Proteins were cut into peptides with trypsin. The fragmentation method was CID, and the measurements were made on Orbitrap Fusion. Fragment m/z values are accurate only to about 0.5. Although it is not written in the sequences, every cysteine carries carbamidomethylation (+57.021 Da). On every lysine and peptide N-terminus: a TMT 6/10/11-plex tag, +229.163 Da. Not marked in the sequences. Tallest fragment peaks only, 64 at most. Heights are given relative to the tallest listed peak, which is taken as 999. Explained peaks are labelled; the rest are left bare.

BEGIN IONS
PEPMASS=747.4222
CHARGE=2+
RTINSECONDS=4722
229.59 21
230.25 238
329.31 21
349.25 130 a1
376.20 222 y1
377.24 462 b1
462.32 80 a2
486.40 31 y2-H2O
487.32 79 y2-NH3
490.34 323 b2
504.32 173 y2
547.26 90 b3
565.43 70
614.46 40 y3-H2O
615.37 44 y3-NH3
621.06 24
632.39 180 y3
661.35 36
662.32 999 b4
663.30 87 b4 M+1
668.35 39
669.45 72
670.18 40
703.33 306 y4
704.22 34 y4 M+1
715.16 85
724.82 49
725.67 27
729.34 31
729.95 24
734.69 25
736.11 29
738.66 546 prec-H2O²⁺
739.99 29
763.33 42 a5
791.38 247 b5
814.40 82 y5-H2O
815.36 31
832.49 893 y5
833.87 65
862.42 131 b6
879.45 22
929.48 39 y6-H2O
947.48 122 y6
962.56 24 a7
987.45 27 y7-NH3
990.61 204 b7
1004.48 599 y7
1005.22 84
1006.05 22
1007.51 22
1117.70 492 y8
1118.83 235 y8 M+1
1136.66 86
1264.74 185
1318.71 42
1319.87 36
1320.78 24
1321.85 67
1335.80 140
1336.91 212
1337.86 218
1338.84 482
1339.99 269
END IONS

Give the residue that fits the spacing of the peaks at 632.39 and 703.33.
Delta = 70.94; match: alanine (A) (residue mass 71.04).

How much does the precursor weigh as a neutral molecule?
The m/z less the proton mass (1.00728), all multiplied by 2, is 1492.830 Da.

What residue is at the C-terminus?
Lysine, symbol K.

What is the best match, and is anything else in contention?
#1 FIGDEAQQK (confidence 0.99)

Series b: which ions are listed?
b1, b2, b3, b4, b5, b6 and b7.